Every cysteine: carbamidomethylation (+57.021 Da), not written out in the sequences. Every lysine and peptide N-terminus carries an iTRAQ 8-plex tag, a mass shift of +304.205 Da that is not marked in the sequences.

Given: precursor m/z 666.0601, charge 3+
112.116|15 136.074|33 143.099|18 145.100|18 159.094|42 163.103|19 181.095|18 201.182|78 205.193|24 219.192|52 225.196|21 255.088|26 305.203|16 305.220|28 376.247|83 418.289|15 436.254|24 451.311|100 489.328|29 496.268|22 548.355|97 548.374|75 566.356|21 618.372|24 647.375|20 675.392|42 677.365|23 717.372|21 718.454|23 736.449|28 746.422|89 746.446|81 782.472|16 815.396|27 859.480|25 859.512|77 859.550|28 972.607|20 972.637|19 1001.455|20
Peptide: ALEGAIILESFPK
Reliability: 99%
Mods: only the fixed ones
Precursor error: -14.1 ppm
Share of listed intensity explained: 37%
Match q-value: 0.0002
Measured neutral mass: 1995.158 Da
Residues the ladder does not order: L8-E9, S10-F11
Annotated peaks:
- 451.311: y1
- 376.247: b1
- 746.446: b5
- 859.512: b6
- 548.374: y2
- 675.392: b4
- 489.328: b2
- 618.372: b3
- 972.607: b7
- 782.472: y4

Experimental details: The biological source of the sample is Arachis hypogaea. Experimental condition: run type: fraction series; material: shell; extract: high-pH reversed-phase peptide fraction; itraq channels: mixed treatment conditions. Proteins were proteolysed with trypsin. Measurements were performed with TripleTOF 5600 as the instrument.